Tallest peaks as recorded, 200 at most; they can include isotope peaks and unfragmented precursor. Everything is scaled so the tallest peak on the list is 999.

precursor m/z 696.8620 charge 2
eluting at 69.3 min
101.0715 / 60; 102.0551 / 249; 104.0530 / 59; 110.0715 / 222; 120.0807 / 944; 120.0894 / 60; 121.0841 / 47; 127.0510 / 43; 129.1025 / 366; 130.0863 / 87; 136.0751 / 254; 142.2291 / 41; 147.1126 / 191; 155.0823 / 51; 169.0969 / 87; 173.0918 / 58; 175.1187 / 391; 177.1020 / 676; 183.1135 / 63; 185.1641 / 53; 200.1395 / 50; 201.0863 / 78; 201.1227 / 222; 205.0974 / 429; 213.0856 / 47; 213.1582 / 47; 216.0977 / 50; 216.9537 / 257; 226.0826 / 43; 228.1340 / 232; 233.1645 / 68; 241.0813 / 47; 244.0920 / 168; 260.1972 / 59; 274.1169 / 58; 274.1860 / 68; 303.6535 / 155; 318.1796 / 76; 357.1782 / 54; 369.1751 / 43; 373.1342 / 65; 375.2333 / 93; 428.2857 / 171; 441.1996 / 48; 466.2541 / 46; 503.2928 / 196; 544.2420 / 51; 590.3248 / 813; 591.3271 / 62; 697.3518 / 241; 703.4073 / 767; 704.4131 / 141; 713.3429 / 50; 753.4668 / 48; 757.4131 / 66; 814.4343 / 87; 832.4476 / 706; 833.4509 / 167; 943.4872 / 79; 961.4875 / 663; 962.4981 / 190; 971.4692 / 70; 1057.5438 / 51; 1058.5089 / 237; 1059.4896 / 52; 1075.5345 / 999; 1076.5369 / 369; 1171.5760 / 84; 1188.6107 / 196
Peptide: GFLNEELSQTVR
Confidence: firm
Modified residues: none; Elemental formula: C60H97N17O21; Precursor mass error: +3.6 ppm; Backbone bonds with an ion: 10 of 11; Taxon: Streptococcus mutans; Neutral mass: 1391.709 Da; Residues whose order the peaks leave open: G1-F2
Peak annotations:
- 101.0715: imm Q
- 102.0551: imm E
- 120.0807: imm F
- 121.0841: imm F M+1
- 175.1187: y1
- 177.1020: a2
- 183.1135: int(LS-H2O)
- 200.1395: int(LN-CO)
- 201.1227: int(LS)
- 205.0974: b2
- 216.0977: int(SQ)
- 226.0826: int(NE-H2O)
- 228.1340: int(LN)
- 244.0920: int(NE)
- 274.1860: y2
- 318.1796: b3
- 357.1782: int(LNE)
- 373.1342: int(NEE)
- 375.2333: y3
- 503.2928: y4
- 544.2420: b5-NH3
- 590.3248: y5
- 591.3271: y5 M+1
- 703.4073: y6
- 704.4131: y6 M+1
- 814.4343: y7-H2O
- 832.4476: y7
- 833.4509: y7 M+1
- 943.4872: y8-H2O
- 961.4875: y8
- 962.4981: y8 M+1
- 1058.5089: y9-NH3
- 1075.5345: y9
- 1076.5369: y9 M+1
- 1171.5760: y10-NH3
- 1188.6107: y10

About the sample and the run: Organism: Streptococcus mutans serotype C. The sample: material: cytoplasmic membrane; medium: Terleckyj defined medium; genotype: wild type. Enzyme used for proteolysis: trypsin. The instrument was Q Exactive HF.